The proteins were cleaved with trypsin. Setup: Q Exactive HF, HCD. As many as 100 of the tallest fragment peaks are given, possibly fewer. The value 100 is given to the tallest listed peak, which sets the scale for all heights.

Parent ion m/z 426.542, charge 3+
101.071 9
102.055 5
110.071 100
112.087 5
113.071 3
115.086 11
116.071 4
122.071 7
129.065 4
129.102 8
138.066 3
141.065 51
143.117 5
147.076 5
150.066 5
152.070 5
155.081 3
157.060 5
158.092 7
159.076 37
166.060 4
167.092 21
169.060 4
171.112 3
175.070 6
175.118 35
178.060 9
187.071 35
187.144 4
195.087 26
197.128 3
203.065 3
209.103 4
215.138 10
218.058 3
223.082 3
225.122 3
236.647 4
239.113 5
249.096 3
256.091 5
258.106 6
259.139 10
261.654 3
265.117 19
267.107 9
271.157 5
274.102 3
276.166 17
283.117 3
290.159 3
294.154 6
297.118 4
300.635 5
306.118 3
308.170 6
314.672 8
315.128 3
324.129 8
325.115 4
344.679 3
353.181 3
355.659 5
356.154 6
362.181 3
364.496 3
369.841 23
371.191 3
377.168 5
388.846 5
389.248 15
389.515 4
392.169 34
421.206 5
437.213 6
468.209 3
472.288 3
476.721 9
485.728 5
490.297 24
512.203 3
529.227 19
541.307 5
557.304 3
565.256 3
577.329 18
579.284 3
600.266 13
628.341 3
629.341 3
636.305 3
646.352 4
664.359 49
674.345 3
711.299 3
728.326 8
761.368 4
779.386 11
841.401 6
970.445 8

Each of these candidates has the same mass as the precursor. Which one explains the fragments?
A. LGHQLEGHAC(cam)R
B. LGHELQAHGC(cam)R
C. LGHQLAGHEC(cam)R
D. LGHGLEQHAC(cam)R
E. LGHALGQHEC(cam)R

The answer is LGHELQAHGC(cam)R, option B.

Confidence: almost certain
Annotated peaks:
101.071 immonium Q
102.055 immonium E
110.071 immonium H
112.087 immonium R-NH3
143.117 a2
158.092 y1-NH3
171.112 b2
175.118 y1
265.117 y4 2+
290.159 b3-H2O
300.635 y5 2+
306.118 internal GHE-H2O
308.170 b3
324.129 internal GHE
353.181 internal ELQ-H2O
356.154 y6-NH3 2+
369.841 y9 3+
371.191 internal ELQ
388.846 y10 3+
392.169 y3
421.206 y7 2+
437.213 b4
476.721 y8-H2O 2+
485.728 y8 2+
512.203 y4-NH3
529.227 y4
600.266 y5
711.299 y6-NH3
728.326 y6
841.401 y7
970.445 y8